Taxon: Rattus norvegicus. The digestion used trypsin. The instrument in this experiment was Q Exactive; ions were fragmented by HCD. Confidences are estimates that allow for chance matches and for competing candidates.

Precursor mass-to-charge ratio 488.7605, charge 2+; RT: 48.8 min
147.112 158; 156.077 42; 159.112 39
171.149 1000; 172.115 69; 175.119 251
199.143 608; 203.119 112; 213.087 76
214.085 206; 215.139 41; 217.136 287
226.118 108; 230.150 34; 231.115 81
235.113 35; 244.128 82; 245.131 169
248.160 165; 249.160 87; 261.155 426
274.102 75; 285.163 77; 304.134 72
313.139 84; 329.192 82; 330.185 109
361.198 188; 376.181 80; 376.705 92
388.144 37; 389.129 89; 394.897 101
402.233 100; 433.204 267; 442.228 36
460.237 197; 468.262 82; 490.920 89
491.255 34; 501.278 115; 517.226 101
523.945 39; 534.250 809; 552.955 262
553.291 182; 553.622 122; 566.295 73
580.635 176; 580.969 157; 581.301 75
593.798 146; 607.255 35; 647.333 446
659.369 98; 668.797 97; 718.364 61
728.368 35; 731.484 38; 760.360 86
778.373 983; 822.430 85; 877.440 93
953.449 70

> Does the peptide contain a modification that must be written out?
No modification to report.

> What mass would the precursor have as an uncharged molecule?
975.506 Da; that is (m/z − 1.00728) times 2.

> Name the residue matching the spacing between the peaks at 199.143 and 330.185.
For a gap of 131.042, the match is methionine (M), with residue mass 131.040.

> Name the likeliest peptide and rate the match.
VVMITGDNK
Assignment confidence: 99%

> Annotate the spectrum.
m/z 147.112: y1
m/z 171.149: a2
m/z 199.143: b2
m/z 203.119: int VM-CO
m/z 215.139: int IT
m/z 217.136: int MI-CO
m/z 231.115: int VM
m/z 244.128: y2-NH3
m/z 245.131: int MI
m/z 261.155: y2
m/z 274.102: int TGD
m/z 330.185: b3
m/z 376.181: y3
m/z 388.144: int TGDN
m/z 433.204: y4
m/z 517.226: y5-NH3
m/z 534.250: y5
m/z 647.333: y6
m/z 760.360: y7-H2O
m/z 778.373: y7
m/z 877.440: y8

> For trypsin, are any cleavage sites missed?
No, none.